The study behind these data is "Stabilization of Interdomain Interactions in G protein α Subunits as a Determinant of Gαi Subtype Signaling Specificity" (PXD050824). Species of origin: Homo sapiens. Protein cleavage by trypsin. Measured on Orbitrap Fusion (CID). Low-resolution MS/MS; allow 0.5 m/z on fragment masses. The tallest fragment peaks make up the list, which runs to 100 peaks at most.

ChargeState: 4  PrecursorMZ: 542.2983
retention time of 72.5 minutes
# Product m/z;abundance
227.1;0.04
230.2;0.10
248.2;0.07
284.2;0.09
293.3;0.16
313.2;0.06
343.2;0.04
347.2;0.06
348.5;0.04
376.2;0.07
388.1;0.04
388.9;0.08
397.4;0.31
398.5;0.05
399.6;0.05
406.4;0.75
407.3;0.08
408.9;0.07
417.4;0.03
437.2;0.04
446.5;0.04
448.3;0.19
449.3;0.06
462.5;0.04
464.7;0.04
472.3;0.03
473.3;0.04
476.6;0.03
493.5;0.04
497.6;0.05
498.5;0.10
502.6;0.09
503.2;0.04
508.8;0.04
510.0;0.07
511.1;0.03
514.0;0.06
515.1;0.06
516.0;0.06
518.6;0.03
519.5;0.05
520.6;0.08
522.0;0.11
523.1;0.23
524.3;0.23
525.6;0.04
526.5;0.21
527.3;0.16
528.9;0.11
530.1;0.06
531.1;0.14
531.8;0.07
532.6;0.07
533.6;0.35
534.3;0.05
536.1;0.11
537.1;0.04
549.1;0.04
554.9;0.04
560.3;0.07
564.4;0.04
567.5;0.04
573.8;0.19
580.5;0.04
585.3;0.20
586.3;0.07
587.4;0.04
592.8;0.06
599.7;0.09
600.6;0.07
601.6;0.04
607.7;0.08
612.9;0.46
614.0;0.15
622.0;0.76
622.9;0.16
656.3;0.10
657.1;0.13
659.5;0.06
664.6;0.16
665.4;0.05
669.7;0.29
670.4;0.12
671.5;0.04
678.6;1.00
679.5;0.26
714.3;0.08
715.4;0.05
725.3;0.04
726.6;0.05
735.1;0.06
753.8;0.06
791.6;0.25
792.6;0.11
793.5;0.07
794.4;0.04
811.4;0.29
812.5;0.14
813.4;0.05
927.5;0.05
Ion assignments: 678.6 is b10²⁺ | 622.0 is b9²⁺ | 406.4 is y7²⁺ | 811.4 is y7 | 791.6 is b12²⁺ | 523.1 is b7²⁺ | 585.3 is y5 | 448.3 is y4 | 573.8 is b13³⁺ | 293.3 is y5²⁺ | 812.5 is y7+i | 714.3 is y6 | 586.3 is y5+i | 449.3 is y4+i | 347.2 is y3 | 715.4 is y6+i
Hits: {"[TMT6plex]-TREEVVTPTLPEHTATR": "almost certain, 99%"}
Monoisotopic mass: 2165.1643 Da
Precursor mass error: -0.1 ppm
Share of listed intensity explained: 38%
Bond coverage: 7 of 16
Protein: Isoform 3 of NTF2-related export protein 2 (NXT2, Q9NPJ8-3)
Species: Homo sapiens
Measured neutral mass: 2165.164 Da
Stretches of unproven order: T1-T7, P8-T9, A15-R17